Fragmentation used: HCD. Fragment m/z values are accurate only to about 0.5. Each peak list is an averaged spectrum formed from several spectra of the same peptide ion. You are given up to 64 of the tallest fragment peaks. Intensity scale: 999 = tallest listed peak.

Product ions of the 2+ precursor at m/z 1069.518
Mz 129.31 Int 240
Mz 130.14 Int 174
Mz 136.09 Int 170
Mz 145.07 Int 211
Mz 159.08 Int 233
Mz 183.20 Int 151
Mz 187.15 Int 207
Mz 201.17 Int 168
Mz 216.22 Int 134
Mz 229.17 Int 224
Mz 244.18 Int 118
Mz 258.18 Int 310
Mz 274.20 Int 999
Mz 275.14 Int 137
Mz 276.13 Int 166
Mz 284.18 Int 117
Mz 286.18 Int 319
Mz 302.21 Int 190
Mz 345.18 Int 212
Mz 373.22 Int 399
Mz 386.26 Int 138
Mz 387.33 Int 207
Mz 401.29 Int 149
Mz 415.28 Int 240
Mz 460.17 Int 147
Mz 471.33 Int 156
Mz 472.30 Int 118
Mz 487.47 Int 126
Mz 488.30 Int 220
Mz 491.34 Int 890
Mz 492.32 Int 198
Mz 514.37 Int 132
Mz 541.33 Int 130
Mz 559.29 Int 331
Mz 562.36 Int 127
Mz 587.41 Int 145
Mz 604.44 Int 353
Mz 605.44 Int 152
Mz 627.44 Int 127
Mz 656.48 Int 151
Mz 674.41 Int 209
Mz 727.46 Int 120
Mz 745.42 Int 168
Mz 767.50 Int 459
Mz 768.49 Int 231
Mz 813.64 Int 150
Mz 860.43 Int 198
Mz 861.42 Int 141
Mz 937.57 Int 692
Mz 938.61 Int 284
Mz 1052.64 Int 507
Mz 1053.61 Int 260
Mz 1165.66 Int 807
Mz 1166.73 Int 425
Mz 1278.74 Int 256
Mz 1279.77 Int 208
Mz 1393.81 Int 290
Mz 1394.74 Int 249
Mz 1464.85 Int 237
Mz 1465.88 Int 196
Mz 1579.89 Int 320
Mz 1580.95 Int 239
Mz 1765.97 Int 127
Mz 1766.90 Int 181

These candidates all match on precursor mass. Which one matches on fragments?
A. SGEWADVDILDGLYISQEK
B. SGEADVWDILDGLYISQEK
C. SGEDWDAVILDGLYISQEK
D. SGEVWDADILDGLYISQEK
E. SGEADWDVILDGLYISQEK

Answer: D
How many b and y ions does each candidate match? 14 for A, 17 for B, 11 for C, 19 for D and 13 for E.

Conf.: 0.99
Fragment matches:
Imm-Y: 136.09
b2: 145.07
Imm-W: 159.08
y2-H2O: 258.18
b3: 274.20
y2: 276.13
a4: 345.18
b4: 373.22
y3-H2O: 386.26
y3-NH3: 387.33
y4: 491.34
y4 13C: 492.32
b5-H2O: 541.33
b5: 559.29
y5-NH3: 587.41
y5: 604.44
y5 13C: 605.44
b6-H2O: 656.48
b6: 674.41
b7-H2O: 727.46
b7: 745.42
y6: 767.50
y6 13C: 768.49
b8: 860.43
b8 13C: 861.42
y8: 937.57
y8 13C: 938.61
y9: 1052.64
y9 13C: 1053.61
y10: 1165.66
y10 13C: 1166.73
y11: 1278.74
y11 13C: 1279.77
y12: 1393.81
y12 13C: 1394.74
y13: 1464.85
y13 13C: 1465.88
y14: 1579.89
y14 13C: 1580.95
y15: 1765.97